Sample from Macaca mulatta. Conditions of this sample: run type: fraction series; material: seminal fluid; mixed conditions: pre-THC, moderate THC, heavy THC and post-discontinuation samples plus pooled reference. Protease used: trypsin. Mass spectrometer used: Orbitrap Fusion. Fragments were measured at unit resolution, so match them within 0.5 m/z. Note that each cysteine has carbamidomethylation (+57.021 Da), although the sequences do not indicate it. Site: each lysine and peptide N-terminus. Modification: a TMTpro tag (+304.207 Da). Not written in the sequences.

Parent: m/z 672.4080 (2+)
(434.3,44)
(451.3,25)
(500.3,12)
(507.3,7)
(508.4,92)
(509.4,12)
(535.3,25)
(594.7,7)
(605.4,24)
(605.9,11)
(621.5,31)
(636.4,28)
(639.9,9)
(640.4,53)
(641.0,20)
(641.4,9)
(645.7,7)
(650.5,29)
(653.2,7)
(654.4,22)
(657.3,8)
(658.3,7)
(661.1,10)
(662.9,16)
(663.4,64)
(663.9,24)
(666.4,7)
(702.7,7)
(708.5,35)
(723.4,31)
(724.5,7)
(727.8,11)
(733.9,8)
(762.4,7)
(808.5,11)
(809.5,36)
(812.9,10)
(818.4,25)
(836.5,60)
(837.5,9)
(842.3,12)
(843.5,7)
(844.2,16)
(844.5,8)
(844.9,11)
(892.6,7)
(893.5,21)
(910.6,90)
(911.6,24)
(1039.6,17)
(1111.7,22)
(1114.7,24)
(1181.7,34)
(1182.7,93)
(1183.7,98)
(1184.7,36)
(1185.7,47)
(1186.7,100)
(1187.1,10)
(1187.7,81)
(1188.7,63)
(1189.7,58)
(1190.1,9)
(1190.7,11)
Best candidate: ETVTTGK (0.75)
Identified fragments: 434.3 b1, 451.3 y1, 507.3 a2, 508.4 y2, 509.4 y2 13C, 535.3 b2, 663.4 parent-H2O^2+, 808.5 a5, 809.5 y5, 818.4 b5-H2O, 836.5 b5, 837.5 b5 13C, 892.6 y6-H2O, 893.5 b6, 910.6 y6, 911.6 y6 13C